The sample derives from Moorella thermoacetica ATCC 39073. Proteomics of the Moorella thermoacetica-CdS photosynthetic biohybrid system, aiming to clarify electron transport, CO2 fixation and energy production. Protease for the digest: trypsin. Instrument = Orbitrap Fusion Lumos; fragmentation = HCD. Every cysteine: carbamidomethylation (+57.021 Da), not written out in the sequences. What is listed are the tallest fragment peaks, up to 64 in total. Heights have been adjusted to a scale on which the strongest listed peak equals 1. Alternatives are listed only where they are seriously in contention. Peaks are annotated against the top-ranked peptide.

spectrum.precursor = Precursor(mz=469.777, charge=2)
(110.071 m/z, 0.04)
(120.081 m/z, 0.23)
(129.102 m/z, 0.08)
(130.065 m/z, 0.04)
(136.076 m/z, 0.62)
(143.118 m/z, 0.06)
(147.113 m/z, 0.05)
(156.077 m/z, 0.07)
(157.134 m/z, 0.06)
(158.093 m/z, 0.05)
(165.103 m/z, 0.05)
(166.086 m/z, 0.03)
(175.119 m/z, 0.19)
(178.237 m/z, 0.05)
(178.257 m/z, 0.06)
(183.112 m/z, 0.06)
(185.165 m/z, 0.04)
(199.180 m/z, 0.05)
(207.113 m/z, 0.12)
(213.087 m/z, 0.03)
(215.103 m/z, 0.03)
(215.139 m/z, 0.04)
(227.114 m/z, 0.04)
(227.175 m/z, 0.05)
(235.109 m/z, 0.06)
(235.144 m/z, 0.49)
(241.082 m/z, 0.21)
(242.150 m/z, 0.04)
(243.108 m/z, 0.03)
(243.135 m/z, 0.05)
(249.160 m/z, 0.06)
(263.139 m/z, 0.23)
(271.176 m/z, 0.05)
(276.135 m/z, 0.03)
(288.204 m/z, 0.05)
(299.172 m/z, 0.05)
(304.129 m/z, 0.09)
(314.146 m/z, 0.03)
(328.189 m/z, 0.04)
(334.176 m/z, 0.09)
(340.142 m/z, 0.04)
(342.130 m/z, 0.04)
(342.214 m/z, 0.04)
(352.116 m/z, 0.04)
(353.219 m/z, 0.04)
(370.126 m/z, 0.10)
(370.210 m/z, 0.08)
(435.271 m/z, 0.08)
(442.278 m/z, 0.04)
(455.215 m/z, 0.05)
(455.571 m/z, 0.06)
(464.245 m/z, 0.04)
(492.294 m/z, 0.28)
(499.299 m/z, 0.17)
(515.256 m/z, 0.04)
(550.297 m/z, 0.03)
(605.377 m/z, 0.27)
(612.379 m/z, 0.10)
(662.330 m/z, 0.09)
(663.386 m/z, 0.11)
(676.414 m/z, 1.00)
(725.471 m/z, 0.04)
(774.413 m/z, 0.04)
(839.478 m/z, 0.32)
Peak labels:
120.081 → immonium F
136.076 → immonium Y
158.093 → y1-NH3
175.119 → y1
207.113 → internal-YA-CO
235.109 → internal-YA
235.144 → a2
242.150 → internal-ALG
263.139 → b2
271.176 → y2-NH3
288.204 → y2
334.176 → b3
435.271 → y3
492.294 → y4
605.377 → y5
676.414 → y6
839.478 → y7
Proposed peptide: VYALGFLR (99%)
Theoretical neutral mass: 937.5385 Da | Intensity explained: 60% | Cleavages seen: 7 of 7 | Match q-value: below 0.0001 | Neutral mass: 937.539 Da
Another precursor seems to contribute: VDLLGPLGR (2+), giving b2 215.103, b3 328.189, y4 442.278, y5 499.299, y6 612.379, y7 725.471